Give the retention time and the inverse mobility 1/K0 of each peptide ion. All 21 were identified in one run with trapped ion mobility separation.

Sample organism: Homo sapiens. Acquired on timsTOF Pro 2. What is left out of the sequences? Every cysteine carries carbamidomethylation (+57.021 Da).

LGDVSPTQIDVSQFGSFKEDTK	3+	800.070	75.0	1.018
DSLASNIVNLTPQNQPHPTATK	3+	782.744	65.5	0.969
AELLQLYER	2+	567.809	65.3	0.925
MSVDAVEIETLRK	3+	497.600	60.6	0.851
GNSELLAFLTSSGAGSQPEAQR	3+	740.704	84.3	0.985
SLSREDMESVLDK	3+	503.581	55.0	0.778
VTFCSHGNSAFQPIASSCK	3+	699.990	54.0	0.913
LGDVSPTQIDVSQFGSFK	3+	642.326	81.5	0.912
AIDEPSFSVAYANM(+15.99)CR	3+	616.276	65.0	0.951
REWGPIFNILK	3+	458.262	80.1	0.789
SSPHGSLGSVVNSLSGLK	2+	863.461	66.8	1.105
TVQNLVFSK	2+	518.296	53.7	0.890
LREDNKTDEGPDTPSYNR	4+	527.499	29.3	0.864
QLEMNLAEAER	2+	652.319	57.5	0.982
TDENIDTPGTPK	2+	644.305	36.4	0.953
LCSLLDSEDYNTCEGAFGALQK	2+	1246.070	81.5	1.316
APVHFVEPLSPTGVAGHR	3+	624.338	57.4	0.952
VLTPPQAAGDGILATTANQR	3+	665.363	67.8	0.968
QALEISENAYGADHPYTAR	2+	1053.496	55.2	1.278
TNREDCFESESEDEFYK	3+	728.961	53.7	0.913
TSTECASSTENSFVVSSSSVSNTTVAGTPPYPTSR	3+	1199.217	70.3	1.148